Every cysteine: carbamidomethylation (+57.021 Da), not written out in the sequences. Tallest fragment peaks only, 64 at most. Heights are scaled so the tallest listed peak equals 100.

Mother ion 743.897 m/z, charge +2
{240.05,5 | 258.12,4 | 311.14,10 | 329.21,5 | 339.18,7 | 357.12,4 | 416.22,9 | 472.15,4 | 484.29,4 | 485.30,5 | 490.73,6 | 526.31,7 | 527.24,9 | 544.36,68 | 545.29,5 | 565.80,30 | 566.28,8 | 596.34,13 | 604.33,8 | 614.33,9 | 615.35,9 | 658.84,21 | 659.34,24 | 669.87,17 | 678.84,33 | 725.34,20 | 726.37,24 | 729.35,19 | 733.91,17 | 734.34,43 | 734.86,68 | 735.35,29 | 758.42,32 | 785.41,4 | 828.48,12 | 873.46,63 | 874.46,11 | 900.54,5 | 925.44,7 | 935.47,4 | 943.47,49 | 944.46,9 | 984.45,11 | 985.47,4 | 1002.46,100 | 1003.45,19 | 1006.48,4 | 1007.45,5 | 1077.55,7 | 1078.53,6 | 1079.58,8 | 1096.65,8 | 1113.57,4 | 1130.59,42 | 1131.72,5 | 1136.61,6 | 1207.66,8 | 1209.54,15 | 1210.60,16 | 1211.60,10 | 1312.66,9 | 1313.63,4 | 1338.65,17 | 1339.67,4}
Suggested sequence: LGSVKEDVDQQLR [0.99]
Calculated mass: 1485.7787 Da
Residues whose order the peaks leave open: L1-G2, Q11-L12
Annotated peaks: y8 at 1002.46 | y4 at 544.36 | p-18(2+) at 734.86 | y7 at 873.46 | b9 at 943.47 | y9 at 1130.59 | y6 at 758.42 | y9(2+) at 565.80 | y5 at 659.34 | y11(2+) at 658.84 | b7 at 729.35 | y8 M+1 at 1003.45 | b6-18 at 596.34 | b8 at 828.48 | y7 M+1 at 874.46 | y8-18 at 984.45 | y10(2+) at 615.35 | b6 at 614.33 | y3 at 416.22 | b12 at 1312.66 | y4-17 or b10-18(2+) at 527.24 | b9 M+1 at 944.46 | b4-18 at 339.18 | b9-18 at 925.44 | y4-18 at 526.31 | a4 at 329.21 | y4 M+1 at 545.29 | b3-18 at 240.05 | y9 M+1 at 1131.72 | b5 at 485.30 | b12 M+1 at 1313.63 | y9-17 at 1113.57 | b3 at 258.12 | b4 at 357.12

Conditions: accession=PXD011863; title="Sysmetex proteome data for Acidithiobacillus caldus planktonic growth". Sample: Acidithiobacillus caldus. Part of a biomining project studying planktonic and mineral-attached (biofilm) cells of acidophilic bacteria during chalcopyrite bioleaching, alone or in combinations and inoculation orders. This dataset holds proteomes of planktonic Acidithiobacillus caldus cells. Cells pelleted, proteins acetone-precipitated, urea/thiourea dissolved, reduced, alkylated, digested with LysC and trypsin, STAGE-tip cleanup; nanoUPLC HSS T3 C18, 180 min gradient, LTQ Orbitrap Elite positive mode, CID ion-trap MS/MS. Sample details: material: planktonic cells. Cleavage enzyme: trypsin. The mass spectrometer was LTQ Orbitrap Elite. Fragments were measured at unit resolution, so match them within 0.5 m/z.